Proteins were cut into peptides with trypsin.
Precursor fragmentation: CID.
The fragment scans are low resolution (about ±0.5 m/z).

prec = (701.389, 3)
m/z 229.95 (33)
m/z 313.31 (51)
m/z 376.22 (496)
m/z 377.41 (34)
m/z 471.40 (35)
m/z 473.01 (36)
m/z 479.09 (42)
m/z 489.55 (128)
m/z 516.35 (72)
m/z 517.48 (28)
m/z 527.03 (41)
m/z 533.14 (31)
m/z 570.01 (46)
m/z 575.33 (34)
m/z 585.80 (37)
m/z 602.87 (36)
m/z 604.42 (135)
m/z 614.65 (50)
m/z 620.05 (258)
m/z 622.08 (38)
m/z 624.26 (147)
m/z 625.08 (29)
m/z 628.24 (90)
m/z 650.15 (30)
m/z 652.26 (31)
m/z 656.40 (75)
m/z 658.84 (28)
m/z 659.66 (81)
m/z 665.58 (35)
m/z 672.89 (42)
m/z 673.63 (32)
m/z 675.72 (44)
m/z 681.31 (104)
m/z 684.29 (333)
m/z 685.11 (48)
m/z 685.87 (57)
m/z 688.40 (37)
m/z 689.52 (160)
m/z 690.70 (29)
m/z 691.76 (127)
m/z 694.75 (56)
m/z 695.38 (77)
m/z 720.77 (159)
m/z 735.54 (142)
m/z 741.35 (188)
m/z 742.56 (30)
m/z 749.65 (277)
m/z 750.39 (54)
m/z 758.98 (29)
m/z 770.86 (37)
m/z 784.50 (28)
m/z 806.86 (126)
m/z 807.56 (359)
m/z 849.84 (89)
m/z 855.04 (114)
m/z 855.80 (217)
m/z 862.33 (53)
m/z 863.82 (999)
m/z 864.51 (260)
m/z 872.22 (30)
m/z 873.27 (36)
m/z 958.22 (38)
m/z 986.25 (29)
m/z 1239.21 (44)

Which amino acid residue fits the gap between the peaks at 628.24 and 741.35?
Taking the difference yields 113.11, in agreement with leucine or isoleucine (L/I), residue mass 113.08.

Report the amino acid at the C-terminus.
Lysine, i.e. K.

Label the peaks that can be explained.
376.22 = y1, 377.41 = y1 iso1, 471.40 = y2-H2O, 489.55 = y2, 604.42 = y3, 620.05 = b10 2+, 624.26 = y9 2+, 628.24 = b4, 681.31 = y10 2+, 684.29 = b11 2+, 735.54 = y4, 741.35 = b5, 807.56 = b13 2+, 855.04 = b14-H2O 2+, 863.82 = b14 2+, 864.51 = y5

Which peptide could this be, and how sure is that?
- [TMT6plex]-VEGIINPTNAEMDLK[TMT6plex], 99%

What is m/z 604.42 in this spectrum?
Identity of m/z 604.42: y3 - the last 3 residues (DLK), charge 1+.